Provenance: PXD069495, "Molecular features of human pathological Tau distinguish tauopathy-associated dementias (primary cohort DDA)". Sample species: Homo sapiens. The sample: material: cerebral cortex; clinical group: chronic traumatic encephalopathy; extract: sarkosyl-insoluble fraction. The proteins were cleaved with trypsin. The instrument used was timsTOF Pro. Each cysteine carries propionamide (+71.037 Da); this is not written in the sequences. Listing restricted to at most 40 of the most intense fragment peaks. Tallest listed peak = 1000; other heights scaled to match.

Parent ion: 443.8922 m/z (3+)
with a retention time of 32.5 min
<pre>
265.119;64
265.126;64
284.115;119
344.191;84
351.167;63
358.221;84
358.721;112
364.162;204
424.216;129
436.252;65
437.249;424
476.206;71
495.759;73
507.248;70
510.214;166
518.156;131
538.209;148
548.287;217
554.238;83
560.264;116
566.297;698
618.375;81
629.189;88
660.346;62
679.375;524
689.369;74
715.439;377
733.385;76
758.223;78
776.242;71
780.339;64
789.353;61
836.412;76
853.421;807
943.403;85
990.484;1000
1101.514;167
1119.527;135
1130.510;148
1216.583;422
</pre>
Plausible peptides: {"LPEHCIEYVR": "almost certain"}
Formula: C59H92N16O17S
Mass error: +0.0 ppm
Bonds covered: 7 of 9
From protein: NEDD8-activating enzyme E1 catalytic subunit (UBA3, Q8TBC4)
Residues: 245-254
Observed mass: 1328.655 Da
Residues whose order the peaks leave open: Y8-R10
Explained peaks:
<pre>
265.119;64 <none>
265.126;64 <none>
284.115;119 <none>
344.191;84 <none>
351.167;63 <none>
358.221;84 <none>
358.721;112 <none>
364.162;204 <int. PEH>
424.216;129 <none>
436.252;65 <none>
437.249;424 <y3+>
476.206;71 <none>
495.759;73 <none>
507.248;70 <none>
510.214;166 <none>
518.156;131 <none>
538.209;148 <int. PEHC>
548.287;217 <y4-H2O+>
554.238;83 <int. EHCI>
560.264;116 <y8++>
566.297;698 <y4+>
618.375;81 <none>
629.189;88 <none>
660.346;62 <none>
679.375;524 <y5+>
689.369;74 <none>
715.439;377 <none>
733.385;76 <none>
758.223;78 <none>
776.242;71 <none>
780.339;64 <int. PEHCIE>
789.353;61 <none>
836.412;76 <y6-NH3+>
853.421;807 <y6+>
943.403;85 <none>
990.484;1000 <y7+>
1101.514;167 <y8-H2O+>
1119.527;135 <y8+>
1130.510;148 <none>
1216.583;422 <y9+>
</pre>